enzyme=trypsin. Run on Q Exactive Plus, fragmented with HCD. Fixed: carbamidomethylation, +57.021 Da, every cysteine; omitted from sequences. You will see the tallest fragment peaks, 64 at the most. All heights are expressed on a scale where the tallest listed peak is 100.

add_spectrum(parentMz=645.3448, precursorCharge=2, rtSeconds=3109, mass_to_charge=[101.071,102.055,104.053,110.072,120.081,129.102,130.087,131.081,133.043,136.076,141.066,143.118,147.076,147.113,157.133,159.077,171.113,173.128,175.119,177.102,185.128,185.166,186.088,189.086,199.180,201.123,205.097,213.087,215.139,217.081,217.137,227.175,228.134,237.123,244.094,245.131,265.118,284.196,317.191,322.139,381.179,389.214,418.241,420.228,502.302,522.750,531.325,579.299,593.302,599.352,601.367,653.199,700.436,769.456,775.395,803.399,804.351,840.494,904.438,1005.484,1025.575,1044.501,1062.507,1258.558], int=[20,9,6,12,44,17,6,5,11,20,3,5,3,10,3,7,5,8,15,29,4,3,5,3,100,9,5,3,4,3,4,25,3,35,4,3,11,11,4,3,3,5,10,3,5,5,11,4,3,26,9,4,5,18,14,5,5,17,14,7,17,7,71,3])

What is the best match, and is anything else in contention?
TYGQAGIPVVER
Probability correct: 95%

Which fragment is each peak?
101.071	immonium Q
102.055	immonium E
136.076	immonium Y
175.119	y1
237.123	a2
265.118	b2
322.139	b3
502.302	y4
599.352	y5
769.456	y7
840.494	y8
1025.575	y10
Probable second peptide in the scan: LIGTEEDLTAAR (2+), giving b2 227.175, b3 284.196, y3 317.191, y4 418.241, y5 531.325, y7 775.395, y8 904.438, y9 1005.484, y10 1062.507